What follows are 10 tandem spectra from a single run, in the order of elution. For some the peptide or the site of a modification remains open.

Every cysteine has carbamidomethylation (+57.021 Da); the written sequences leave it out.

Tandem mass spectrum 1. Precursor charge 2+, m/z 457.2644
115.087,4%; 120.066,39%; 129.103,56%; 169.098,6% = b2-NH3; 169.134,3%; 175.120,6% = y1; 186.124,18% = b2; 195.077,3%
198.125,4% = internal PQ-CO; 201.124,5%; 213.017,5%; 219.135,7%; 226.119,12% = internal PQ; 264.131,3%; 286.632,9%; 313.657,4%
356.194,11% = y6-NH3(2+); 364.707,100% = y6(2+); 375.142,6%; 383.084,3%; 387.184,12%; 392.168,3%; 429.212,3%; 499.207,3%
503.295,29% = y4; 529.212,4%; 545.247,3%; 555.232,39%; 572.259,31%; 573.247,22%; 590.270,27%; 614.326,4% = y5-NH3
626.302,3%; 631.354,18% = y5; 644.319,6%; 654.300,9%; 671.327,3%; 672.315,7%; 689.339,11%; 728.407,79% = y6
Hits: {"KGPQEKAR": 0.75, "anything else": 0.25}

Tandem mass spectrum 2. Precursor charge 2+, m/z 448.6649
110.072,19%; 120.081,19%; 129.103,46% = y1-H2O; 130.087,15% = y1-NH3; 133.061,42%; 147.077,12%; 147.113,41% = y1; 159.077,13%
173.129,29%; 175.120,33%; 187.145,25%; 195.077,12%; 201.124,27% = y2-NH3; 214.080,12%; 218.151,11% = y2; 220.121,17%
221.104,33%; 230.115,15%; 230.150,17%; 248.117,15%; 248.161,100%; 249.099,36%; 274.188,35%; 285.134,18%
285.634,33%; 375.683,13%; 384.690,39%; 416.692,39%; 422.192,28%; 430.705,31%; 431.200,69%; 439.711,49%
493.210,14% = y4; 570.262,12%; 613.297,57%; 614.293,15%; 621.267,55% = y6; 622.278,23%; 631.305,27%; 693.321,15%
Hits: {"DCGADCAK": 0.90}

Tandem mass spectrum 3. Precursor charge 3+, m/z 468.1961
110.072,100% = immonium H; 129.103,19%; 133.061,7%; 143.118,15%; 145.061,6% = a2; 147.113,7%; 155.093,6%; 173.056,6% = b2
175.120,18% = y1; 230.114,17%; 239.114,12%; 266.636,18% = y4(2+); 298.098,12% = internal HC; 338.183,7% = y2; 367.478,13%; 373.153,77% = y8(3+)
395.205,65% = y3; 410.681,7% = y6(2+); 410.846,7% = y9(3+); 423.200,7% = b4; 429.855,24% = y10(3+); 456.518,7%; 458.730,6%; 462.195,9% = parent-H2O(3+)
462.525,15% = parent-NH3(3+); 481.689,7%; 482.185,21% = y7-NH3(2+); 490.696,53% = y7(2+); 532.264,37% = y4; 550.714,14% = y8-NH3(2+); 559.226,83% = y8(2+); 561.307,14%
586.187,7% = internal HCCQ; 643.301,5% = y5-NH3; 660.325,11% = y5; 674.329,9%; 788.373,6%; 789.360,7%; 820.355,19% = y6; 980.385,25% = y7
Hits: {"DGIHCCQHGYR": 0.99}

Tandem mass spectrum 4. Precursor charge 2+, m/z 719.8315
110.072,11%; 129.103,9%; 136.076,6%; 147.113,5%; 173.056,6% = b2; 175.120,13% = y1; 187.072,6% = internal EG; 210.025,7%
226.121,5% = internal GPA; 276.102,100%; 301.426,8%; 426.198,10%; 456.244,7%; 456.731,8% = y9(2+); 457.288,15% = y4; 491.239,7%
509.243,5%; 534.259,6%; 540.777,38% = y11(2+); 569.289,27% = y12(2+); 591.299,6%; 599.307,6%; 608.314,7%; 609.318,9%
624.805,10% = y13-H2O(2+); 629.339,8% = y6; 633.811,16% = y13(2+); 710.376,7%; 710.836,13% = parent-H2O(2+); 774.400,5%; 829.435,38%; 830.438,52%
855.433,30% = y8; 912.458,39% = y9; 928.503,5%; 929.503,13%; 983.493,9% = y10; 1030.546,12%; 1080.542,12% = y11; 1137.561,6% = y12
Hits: {"GDEGPAGPEGDKGPR": 0.99}

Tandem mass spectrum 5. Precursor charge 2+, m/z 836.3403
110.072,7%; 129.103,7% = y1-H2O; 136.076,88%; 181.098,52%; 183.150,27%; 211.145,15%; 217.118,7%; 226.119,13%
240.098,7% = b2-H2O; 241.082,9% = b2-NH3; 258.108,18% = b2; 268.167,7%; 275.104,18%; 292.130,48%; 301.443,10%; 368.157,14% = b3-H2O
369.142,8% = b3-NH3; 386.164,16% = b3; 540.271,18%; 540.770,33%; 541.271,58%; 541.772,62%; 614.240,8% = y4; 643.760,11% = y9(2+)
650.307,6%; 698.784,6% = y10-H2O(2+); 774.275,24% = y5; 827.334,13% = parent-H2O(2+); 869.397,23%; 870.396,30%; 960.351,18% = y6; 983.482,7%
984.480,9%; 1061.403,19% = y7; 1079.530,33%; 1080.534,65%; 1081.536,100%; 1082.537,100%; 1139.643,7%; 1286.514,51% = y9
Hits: {"QEQPQTWCCCFK": 0.99}

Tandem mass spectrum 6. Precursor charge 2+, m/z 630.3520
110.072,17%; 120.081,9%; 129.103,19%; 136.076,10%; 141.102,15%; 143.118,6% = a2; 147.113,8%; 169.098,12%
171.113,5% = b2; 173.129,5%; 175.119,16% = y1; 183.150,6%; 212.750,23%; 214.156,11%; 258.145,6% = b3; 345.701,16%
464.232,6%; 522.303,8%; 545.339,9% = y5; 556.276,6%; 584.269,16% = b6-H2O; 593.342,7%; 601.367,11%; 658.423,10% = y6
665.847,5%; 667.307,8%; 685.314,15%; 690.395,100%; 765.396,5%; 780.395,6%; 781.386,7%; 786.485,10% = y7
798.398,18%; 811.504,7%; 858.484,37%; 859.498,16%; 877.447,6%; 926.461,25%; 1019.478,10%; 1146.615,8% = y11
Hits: {"IGSSEQLSAVIR": 0.99}

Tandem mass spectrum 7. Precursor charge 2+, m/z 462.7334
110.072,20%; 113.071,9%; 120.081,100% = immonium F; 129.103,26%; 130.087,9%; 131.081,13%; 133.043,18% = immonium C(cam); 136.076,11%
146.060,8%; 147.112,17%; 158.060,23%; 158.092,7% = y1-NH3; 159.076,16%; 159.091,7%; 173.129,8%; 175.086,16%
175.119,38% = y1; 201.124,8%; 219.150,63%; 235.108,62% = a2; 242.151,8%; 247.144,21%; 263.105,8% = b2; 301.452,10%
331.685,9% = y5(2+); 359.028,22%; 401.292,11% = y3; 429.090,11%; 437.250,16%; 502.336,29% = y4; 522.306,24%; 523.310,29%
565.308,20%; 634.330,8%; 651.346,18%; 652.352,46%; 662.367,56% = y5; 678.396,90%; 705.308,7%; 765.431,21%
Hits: {"DFCTLIR": 0.95}

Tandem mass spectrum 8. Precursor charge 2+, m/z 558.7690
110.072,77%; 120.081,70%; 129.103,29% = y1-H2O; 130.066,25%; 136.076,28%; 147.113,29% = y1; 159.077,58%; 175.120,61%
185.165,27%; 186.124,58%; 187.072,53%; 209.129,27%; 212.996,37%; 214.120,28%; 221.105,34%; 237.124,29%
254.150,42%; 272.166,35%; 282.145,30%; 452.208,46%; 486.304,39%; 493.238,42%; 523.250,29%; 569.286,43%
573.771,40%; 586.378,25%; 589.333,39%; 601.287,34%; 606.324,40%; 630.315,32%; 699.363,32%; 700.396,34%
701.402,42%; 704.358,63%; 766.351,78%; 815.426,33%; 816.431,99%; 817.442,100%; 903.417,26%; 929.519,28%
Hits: {"[Gln->pyro-Glu]-QGTNTWDALK": 0.60, "anything else": 0.40}

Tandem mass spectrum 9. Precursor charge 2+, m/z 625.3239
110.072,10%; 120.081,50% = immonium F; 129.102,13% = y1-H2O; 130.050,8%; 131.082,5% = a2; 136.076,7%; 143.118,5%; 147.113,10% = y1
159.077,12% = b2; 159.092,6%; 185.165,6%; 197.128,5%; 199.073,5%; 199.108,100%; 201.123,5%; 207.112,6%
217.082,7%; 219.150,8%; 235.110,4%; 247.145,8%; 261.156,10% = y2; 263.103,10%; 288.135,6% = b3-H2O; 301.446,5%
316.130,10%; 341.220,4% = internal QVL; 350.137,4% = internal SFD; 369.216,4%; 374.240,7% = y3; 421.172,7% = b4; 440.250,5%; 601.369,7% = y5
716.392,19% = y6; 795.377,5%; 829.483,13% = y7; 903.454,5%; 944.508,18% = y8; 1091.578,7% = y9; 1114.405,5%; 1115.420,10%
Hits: {"ASFDIDQVLNK": 0.99}

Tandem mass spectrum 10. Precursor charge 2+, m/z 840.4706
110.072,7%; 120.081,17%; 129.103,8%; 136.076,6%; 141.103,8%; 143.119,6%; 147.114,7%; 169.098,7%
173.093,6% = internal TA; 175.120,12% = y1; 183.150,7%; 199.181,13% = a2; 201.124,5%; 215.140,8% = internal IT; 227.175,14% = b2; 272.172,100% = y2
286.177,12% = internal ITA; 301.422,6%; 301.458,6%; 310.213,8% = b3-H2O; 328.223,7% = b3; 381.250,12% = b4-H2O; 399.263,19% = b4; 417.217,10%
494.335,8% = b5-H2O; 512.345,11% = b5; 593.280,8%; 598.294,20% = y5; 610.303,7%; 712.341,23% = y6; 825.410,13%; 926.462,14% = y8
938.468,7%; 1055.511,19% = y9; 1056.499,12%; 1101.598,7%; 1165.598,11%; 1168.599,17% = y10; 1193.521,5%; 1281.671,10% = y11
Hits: {"LITALLETLNPNDPR": 0.99}

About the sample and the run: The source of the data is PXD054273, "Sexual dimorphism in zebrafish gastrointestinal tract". The sample was obtained from Danio rerio. Recorded for this sample: material: gastrointestinal tract. The digest was prepared with trypsin. Measured on Q Exactive HF (HCD).